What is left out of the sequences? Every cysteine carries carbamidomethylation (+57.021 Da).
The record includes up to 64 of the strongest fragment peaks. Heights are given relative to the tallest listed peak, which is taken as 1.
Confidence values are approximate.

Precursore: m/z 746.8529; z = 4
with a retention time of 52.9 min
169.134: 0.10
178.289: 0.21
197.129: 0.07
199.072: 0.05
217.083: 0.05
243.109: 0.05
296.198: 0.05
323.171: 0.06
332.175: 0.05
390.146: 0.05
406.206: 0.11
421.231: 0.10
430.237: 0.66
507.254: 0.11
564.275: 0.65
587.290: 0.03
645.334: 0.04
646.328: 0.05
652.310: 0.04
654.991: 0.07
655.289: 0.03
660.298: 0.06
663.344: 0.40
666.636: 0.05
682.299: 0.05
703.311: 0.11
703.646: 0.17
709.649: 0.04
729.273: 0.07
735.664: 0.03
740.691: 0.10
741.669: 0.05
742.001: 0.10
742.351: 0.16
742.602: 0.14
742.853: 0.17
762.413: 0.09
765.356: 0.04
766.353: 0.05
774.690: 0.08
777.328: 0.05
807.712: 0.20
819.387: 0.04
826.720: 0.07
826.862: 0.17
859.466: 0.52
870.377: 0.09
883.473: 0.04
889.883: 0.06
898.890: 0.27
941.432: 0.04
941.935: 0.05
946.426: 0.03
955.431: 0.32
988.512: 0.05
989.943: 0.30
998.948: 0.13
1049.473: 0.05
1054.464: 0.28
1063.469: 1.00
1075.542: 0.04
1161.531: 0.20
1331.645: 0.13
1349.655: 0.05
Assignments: 169.134 (int. PV-CO), 197.129 (int. PV), 199.072 (int. SE-H2O), 217.083 (int. SE), 296.198 (int. PVV), 323.171 (y7-H2O++), 332.175 (y7++), 406.206 (y4), 421.231 (y9-H2O++), 430.237 (y9++), 507.254 (y5), 564.275 (y6), 645.334 (y7-H2O), 663.344 (y7), 741.669 (b20+++), 742.001 (b20+++ isotope), 742.351 (prec-H2O++++), 742.602 (prec-NH3++++), 742.853 (prec-NH3++++ isotope), 762.413 (y8), 774.690 (b21+++), 777.328 (b13++), 807.712 (b22+++), 826.720 (b23+++), 826.862 (b14++), 859.466 (y9), 870.377 (b15++), 889.883 (b16-H2O++), 898.890 (b16++), 946.426 (b17-H2O++), 955.431 (b17++), 988.512 (y10), 989.943 (b18-H2O++), 998.948 (b18++), 1054.464 (b19-H2O++), 1063.469 (b19++), 1075.542 (y11), 1161.531 (b21++)
Possible sequences:
* GEAHDQEFTIHCQVSGLSEPVVGTGSSR (high)
Mods: only the fixed ones | Formula: C124H194N38O46S | Bond coverage: 12 of 27 | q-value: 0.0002 | Species: Escherichia coli | Order not shown by the fragments: G1-Q13, G25-R28

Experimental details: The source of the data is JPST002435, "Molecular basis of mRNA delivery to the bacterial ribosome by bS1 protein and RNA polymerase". Taxonomy: Escherichia coli. Conditions of this sample: fraction: peptide SEC fraction 9. Proteins were proteolysed with trypsin. Spectra were recorded on Orbitrap Fusion Lumos using HCD fragmentation.